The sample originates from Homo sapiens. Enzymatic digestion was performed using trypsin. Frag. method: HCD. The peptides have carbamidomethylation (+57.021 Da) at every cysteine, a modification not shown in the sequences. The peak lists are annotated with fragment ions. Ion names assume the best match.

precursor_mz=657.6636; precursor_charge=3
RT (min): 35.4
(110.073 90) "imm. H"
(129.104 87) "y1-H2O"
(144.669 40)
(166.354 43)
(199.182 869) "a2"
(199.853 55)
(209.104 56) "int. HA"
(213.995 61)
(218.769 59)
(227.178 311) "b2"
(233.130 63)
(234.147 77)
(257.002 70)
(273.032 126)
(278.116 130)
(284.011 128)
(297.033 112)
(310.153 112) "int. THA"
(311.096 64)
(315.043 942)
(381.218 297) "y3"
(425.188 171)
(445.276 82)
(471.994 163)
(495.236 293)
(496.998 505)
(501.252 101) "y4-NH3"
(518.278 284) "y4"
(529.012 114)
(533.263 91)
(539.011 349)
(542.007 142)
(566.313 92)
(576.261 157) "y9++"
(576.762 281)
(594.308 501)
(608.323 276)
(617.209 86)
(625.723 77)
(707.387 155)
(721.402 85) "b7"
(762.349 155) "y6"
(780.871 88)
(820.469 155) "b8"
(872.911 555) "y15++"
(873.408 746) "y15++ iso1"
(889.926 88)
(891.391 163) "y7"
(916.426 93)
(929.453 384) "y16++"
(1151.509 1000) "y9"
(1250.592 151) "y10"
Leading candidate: ILGQTHAVPYEEDHYAK - near certain, 99%
Molecular formula: C89H131N23O28
Monoisotopic mass: 1969.9534 Da
Mass error: +7.9 ppm
Share of listed intensity explained: 51%
Cleavages seen: 8 of 16
Taxon: Homo sapiens
Observed mass: 1969.969 Da